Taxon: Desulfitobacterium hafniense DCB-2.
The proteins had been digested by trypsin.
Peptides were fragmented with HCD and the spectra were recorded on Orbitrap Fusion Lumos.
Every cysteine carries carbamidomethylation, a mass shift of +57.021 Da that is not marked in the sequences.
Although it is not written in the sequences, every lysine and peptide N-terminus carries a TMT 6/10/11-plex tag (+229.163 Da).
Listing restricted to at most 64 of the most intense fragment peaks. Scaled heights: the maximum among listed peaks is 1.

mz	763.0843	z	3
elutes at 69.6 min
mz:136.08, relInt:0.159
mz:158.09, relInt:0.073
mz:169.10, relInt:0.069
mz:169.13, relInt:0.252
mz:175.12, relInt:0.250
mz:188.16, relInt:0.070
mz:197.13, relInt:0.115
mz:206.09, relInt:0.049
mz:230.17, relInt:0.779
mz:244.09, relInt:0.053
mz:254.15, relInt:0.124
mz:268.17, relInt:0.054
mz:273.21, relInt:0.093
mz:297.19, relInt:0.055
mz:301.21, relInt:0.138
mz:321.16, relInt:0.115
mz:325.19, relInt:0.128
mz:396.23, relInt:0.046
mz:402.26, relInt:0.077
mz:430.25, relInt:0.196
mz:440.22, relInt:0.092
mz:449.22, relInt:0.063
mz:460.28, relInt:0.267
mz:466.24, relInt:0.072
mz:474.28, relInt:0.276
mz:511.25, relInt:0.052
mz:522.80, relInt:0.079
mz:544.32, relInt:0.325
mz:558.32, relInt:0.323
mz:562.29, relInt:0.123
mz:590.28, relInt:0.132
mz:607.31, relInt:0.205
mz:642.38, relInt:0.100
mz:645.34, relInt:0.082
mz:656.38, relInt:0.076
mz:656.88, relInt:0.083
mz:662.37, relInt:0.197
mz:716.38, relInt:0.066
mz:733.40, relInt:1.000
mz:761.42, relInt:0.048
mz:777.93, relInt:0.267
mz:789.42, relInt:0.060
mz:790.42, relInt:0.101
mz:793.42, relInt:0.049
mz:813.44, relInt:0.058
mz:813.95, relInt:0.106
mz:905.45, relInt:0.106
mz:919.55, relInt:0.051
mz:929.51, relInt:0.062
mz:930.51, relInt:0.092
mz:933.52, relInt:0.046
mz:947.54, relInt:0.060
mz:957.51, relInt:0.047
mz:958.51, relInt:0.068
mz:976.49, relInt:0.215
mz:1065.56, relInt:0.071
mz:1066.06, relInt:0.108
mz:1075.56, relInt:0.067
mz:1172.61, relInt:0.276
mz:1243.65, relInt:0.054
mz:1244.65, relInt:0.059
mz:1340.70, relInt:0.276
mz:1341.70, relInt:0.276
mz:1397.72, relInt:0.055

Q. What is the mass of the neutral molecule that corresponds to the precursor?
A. A neutral mass of 2286.231 Da follows from (m/z − 1.00728) × 3.

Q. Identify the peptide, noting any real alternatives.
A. AECKPAPVAGDAPVGAYR (confident)

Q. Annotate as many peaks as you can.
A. 136.08 immonium Y | 158.09 y1-NH3 | 169.10 int. PA | 169.13 int. PV-CO | 175.12 y1 | 197.13 int. PV | 230.17 intact tag | 244.09 int. AGD | 254.15 int. PVG | 268.17 int. APV | 273.21 a1 | 301.21 b1 | 321.16 y2-NH3 | 325.19 int. PVAG | 402.26 a2 | 430.25 b2 | 440.22 int. PVAGD | 449.22 y4-NH3 | 466.24 y4 | 474.28 b4++ | 511.25 int. PVAGDA | 522.80 b5++ | 558.32 b6++ | 562.29 a3 | 590.28 b3 | 645.34 y6-NH3 | 656.38 b8++ | 656.88 b8++ isotope | 662.37 y6 | 716.38 y7-NH3 | 733.40 y7 | 777.93 b11++ | 813.44 b12++ | 813.95 b12++ isotope | 905.45 y9 | 919.55 a4 | 930.51 b4-NH3 | 947.54 b4 | 976.49 y10 | 1075.56 y11 | 1172.61 y12 | 1243.65 y13 | 1244.65 y13 isotope | 1340.70 y14 | 1341.70 y14 isotope

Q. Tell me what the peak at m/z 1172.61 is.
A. At m/z 1172.61 the ion is y12, which denotes the last 12 residues (PVAGDAPVGAYR), charge 1+.